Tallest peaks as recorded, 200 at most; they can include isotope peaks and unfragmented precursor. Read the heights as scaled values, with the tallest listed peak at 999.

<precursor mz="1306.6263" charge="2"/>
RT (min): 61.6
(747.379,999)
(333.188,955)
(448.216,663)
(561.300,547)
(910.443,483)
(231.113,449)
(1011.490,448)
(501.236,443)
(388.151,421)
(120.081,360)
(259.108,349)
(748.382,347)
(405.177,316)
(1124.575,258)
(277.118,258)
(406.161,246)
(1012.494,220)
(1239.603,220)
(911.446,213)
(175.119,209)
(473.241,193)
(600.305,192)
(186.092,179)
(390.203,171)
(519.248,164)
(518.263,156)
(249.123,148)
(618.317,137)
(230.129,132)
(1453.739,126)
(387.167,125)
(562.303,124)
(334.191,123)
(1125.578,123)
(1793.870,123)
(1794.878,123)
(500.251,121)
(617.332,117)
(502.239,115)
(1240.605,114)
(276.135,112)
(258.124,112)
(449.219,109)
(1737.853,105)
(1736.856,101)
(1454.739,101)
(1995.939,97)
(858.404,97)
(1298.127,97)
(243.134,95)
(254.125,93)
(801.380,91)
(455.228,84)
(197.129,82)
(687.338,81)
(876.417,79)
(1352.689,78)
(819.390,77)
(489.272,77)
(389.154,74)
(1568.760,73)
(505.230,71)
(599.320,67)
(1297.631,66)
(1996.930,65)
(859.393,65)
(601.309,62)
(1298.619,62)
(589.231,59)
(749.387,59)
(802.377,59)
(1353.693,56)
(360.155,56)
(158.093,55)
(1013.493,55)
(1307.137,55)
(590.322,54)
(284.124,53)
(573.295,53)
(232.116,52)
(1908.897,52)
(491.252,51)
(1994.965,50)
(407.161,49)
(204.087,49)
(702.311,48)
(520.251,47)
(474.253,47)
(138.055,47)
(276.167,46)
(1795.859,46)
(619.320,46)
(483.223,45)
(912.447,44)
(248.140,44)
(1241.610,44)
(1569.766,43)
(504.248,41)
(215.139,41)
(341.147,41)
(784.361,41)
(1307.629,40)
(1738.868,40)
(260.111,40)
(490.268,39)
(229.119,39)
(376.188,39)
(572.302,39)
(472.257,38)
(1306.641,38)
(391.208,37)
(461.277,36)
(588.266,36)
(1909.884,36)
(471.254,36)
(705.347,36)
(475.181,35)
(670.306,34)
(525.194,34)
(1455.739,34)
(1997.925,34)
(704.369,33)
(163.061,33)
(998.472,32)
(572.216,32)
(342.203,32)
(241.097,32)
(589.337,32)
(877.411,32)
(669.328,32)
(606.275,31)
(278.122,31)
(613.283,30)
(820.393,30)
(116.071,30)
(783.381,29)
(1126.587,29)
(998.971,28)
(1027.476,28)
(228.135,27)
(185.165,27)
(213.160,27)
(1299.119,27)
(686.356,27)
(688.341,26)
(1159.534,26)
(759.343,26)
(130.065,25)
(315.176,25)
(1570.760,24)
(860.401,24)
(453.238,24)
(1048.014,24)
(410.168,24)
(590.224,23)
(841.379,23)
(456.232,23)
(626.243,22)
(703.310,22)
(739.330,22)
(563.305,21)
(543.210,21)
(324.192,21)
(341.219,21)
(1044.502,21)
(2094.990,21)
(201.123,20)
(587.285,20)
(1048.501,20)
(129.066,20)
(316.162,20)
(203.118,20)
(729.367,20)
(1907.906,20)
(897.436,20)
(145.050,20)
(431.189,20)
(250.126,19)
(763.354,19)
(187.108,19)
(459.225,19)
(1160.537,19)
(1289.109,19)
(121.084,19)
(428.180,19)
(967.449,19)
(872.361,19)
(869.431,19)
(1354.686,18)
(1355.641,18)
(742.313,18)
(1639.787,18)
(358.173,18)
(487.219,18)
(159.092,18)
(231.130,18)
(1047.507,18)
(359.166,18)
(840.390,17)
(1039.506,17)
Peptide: QFEIVSN(+0.98)GPADTLDLTYWIDGTR - firm
PTMs: deamidation on N7 | Formula: C117H174N28O40 | Precursor mass error: -2.4 ppm | Backbone bonds with an ion: 21 of 22 | Source protein: Thrombospondin-2 (THBS2, P35442) | Residues: 112-134 | Measured neutral mass: 2611.238 Da
Peak annotations:
F immonium	120.081
F immonium isotope	121.084
y1-NH3+	158.093
W immonium	159.092
y1+	175.119
int. IV-CO	185.165
int. VS	187.108
int. TL-H2O	197.129
int. LD-CO	201.123
int. IV	213.160
int. TL	215.139
int. LD	229.119
int. EI	243.134
a2+	248.140
int. FE-CO	249.123
int. FE-CO isotope	250.126
b2-H2O+	258.124
b2-NH3+	259.108
b2-NH3+ isotope	260.111
b2+	276.135
y2+	276.167
int. FE	277.118
int. FE isotope	278.122
int. PAD	284.124
y3-H2O+	315.176
y3-NH3+	316.162
int. EIV-H2O	324.192
y3+	333.188
y3+ isotope	334.191
int. N(+0.98)GPA	341.147
int. EIV	342.203
b3-H2O+	387.167
b3-NH3+	388.151
b3-NH3+ isotope	389.154
int. FEI	390.203
int. FEI isotope	391.208
b3+	405.177
y4-NH3+	431.189
y4+	448.216
y4+ isotope	449.219
int. FEIV	489.272
a4+	490.268
b4-H2O+	500.251
b4-NH3+	501.236
b4-NH3+ isotope	502.239
b4+	518.263
y5+	561.300
y5+ isotope	562.303
y5+ 2nd isotope	563.305
a5+	589.337
b5-H2O+	599.320
b5-NH3+	600.305
b5-NH3+ isotope	601.309
int. PADTLD	613.283
b5+	617.332
b6-H2O+	686.356
b6-NH3+	687.338
b6-NH3+ isotope	688.341
b6+	704.369
y6-H2O+	729.367
y6+	747.379
y6+ isotope	748.382
y6+ 2nd isotope	749.387
b7-H2O+	801.380
b7-H2O+ isotope	802.377
b7+	819.390
b7+ isotope	820.393
b8-H2O+	858.404
b8-NH3+	859.393
b8-NH3+ isotope	860.401
b8+	876.417
y16++	897.436
y7+	910.443
y7+ isotope	911.446
y7+ 2nd isotope	912.447
y18++	998.472
y18++ isotope	998.971
y8+	1011.490
y8+ isotope	1012.494
y8+ 2nd isotope	1013.493
b10-NH3+	1027.476
b10+	1044.502
y9+	1124.575
y9+ isotope	1125.578
y9+ 2nd isotope	1126.587
b11+	1159.534
b11+ isotope	1160.537
y10+	1239.603
y10+ isotope	1240.605
y10+ 2nd isotope	1241.610
precursor-H2O++	1297.631
precursor-H2O++ isotope	1298.127
precursor-H2O++ 2nd isotope	1298.619
precursor-H2O++ 3rd isotope	1299.119
y11+	1352.689
y11+ isotope	1353.693
y11+ 2nd isotope	1354.686
b13-H2O+	1355.641
y12+	1453.739
y12+ isotope	1454.739
y12+ 2nd isotope	1455.739
y13+	1568.760
y13+ isotope	1569.766
y13+ 2nd isotope	1570.760
y14+	1639.787
y15+	1736.856
y15+ isotope	1737.853
y15+ 2nd isotope	1738.868
y16+	1793.870
y16+ isotope	1794.878
y17+	1908.897
y18+	1995.939
y18+ isotope	1996.930
y18+ 2nd isotope	1997.925
y19+	2094.990

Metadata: The sample material stems from Homo sapiens. The proteins were cleaved with trypsin. Precursor fragmentation: HCD.